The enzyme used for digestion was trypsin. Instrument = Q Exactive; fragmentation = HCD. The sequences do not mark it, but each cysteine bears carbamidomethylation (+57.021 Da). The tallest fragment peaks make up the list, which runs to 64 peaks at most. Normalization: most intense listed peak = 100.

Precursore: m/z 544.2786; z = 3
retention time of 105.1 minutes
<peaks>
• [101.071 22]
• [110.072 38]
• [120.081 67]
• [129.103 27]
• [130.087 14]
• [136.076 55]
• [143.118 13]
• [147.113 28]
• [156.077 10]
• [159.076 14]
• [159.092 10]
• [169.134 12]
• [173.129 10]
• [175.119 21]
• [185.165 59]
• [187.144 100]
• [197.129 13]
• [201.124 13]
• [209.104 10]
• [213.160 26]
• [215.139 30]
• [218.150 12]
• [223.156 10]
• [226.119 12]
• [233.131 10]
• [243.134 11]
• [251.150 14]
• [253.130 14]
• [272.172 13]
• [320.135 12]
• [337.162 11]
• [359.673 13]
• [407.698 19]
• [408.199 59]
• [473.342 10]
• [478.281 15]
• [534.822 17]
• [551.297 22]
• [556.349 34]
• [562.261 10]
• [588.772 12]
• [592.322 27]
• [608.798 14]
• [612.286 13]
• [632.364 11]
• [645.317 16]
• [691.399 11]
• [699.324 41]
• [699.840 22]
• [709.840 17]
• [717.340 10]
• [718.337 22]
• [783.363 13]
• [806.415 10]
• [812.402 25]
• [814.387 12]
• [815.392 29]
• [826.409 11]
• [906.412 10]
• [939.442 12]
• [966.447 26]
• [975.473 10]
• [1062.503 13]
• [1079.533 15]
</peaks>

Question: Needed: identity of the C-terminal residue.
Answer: Residue: arginine (R).

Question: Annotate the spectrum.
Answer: immonium H (110.07), immonium Y (136.08), y1 (175.12), a2 (185.17), b2 (213.16), y10^2 (588.77), y5 (612.29), y11^2 (645.32), y6 (699.32), y12^2 (709.84), y7 (812.40), y8 (975.47), y9 (1062.50)

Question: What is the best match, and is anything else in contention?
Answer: VLELNSYLSHENGR - almost certain
Probably co-isolated: TLQAHICDVNGFVR, 3+, precursor 543.94. Ions: b2 (215.14), y4 (478.28), b5 (551.30), y5 (592.32), y7 (806.42), b8 (939.44), y8 (966.45), y9 (1079.53)